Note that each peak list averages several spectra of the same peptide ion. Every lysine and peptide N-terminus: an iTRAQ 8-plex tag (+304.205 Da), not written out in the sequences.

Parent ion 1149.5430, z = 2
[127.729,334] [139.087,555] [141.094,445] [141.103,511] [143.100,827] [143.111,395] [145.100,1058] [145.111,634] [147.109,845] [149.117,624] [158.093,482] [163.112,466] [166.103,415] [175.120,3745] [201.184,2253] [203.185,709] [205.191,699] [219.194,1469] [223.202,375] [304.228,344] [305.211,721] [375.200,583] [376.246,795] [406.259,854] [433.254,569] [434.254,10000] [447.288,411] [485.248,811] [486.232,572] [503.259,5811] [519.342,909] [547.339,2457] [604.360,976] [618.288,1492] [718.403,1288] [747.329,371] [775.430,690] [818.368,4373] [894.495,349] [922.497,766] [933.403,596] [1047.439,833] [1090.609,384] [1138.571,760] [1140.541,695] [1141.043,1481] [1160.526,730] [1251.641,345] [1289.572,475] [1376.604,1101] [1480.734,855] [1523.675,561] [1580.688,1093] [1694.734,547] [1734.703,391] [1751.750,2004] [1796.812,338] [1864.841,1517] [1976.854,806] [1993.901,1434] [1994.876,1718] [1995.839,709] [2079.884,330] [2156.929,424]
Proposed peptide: EIGNGFSELNDAEDQAER (near certain, 99%)
PTMs: only the fixed ones
Calculated monoisotopic mass: 2297.0715 Da
Bond coverage: 16 of 17
From protein: Lysine--tRNA ligase, heat inducible (lysU, P0A8N5)
Protein positions: 422-439
Species: Escherichia coli
Peak identities: b1 at 434.254 | y4 at 503.259 | y7 at 818.368 | y1 at 175.120 | b2 at 547.339 | y16 at 1751.750 | y17 at 1864.841 | y5 at 618.288 | parent-NH3++ at 1141.043 | b4 at 718.403 | y12 at 1376.604 | y14 at 1580.688 | b3 at 604.360 | a2 at 519.342 | b11 at 1480.734 | a1 at 406.259 | y9 at 1047.439 | y4-H2O at 485.248 | b6 at 922.497 | b8 at 1138.571 | y10 at 1160.526 | tag ion at 305.211 | parent-H2O++ at 1140.541 | b5 at 775.430 | y8 at 933.403 | y3 at 375.200 | y4-NH3 at 486.232 | y13 at 1523.675 | y15 at 1694.734 | y1-NH3 at 158.093 | y11 at 1289.572 | y6 at 747.329 | a6 at 894.495 | b9 at 1251.641

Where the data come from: The biological source of the sample is Escherichia coli. For these spectra the fragmentation method was HCD.